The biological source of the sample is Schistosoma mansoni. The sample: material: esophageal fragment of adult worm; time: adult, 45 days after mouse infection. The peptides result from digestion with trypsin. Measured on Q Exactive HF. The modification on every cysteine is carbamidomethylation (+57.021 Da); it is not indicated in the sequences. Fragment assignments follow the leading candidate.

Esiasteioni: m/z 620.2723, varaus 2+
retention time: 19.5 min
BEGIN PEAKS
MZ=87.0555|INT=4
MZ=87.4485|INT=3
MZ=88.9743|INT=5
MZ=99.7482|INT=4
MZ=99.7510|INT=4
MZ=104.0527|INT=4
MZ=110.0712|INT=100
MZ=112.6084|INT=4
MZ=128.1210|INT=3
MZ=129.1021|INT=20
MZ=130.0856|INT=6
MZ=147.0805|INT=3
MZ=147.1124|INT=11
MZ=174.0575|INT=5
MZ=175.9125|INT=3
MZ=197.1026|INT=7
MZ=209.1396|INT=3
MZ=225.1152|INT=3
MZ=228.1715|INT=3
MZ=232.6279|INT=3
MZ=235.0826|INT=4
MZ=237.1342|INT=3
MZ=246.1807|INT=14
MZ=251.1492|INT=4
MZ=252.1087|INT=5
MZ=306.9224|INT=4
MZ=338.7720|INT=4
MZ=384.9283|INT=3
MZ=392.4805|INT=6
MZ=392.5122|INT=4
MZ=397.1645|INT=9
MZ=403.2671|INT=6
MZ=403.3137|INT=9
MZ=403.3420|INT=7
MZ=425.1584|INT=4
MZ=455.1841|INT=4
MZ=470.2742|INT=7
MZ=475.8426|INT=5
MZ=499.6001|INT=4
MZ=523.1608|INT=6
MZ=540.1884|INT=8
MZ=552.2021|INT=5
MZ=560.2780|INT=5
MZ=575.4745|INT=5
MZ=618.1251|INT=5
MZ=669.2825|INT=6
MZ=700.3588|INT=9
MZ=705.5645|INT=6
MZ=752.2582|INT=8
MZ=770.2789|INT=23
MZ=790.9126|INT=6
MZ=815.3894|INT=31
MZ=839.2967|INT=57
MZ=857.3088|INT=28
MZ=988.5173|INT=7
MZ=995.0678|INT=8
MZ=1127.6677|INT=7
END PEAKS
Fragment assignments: 110.0712 immonium H, 839.2967 b_7-H2O, 815.3894 y_7, 857.3088 b_7, 770.2789 b_6, 129.1021 y_1-H2O, 246.1807 y_2, 147.1124 y_1, 700.3588 y_6, 397.1645 a_3, 540.1884 b_4, 752.2582 b_6-H2O, 470.2742 y_4, 130.0856 y_1-NH3, 523.1608 b_4-NH3, 174.0575 b_1, 252.1087 int(NH), 87.0555 immonium N, 425.1584 b_3, 104.0527 immonium M, 237.1342 int(HV), 228.1715 y_2-H2O, 209.1396 int(HV-CO)
Proposed peptide: [Acetyl]-MNHDTESHVK
Estimated probability: 0.99
Mods: acetylation on the N-terminus
Chemical formula: C50H78N16O19S
Calculated monoisotopic mass: 1238.5350 Da
Cleavages seen: 7 of 9
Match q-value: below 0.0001
Observed mass: 1238.530 Da